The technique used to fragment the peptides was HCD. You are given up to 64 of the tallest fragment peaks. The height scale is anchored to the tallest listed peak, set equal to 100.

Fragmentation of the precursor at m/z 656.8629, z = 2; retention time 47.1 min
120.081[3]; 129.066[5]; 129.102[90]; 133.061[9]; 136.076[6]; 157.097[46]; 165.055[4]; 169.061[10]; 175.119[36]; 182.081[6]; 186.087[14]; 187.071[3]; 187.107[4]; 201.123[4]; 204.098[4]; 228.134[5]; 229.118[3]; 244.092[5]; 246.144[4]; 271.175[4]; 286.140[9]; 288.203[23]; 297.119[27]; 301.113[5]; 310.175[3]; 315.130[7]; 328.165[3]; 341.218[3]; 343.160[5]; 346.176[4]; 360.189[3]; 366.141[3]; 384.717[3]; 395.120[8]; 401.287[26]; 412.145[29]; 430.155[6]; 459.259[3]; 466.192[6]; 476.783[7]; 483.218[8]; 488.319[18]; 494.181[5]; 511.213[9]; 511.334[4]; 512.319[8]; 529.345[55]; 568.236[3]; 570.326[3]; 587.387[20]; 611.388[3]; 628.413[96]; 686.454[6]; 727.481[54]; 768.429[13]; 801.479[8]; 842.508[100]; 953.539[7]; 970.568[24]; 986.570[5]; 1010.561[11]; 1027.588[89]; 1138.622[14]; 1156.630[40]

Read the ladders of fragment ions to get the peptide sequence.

In neutral form, the 2+ precursor at m/z 656.8629 has a mass of 1311.711 Da.

Take water plus a proton (19.018) as the start and read the y series from the C-terminus:
y1 175.119: +156.101 = R
y2 288.203: +113.084 = L/I
y3 401.287: +113.084 = L/I
y4 529.345: +128.058 = Q
y5 628.413: +99.068 = V
y6 727.481: +99.068 = V
y7 842.508: +115.027 = D
y8 970.568: +128.060 = Q
y9 1027.588: +57.020 = G
y10 1156.630: +129.042 = E
Delta (MH+ - last y): 156.09 = a gap (could be R, or G + V, in either order)

The b series is read from the N-terminus and starts from a proton (1.007):
b? 157.097: +156.090 = a gap (could be R, or G + V, in either order)
b? 286.140: +129.043 = E
b? 343.160: +57.020 = G

These singly charged ions give only part of the sequence: <156.090>EGQDVVQLLR. Read L as L or I.

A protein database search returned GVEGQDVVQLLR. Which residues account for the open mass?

156.090: GV, 156.090 by calculation
Calculated mass 1311.715 Da; observed 1311.711 Da.

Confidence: almost certain
Peaks accounted for:
129.10,a2
157.10,b2
169.06,internal EG-H2O
175.12,y1
186.09,internal GQ
187.07,internal EG
201.12,internal VE-CO
228.13,internal VQ
229.12,internal VE
244.09,internal QD
271.18,y2-NH3
286.14,b3
288.20,y2
297.12,internal EGQ-H2O
301.11,internal GQD
315.13,internal EGQ
341.22,internal VQL
343.16,b4
401.29,y3
430.16,internal EGQD
476.78,y8-H2O^2
511.33,y4-H2O
512.32,y4-NH3
529.35,y4
568.24,b6-H2O
611.39,y5-NH3
628.41,y5
727.48,y6
842.51,y7
953.54,y8-NH3
970.57,y8
1010.56,y9-NH3
1027.59,y9
1156.63,y10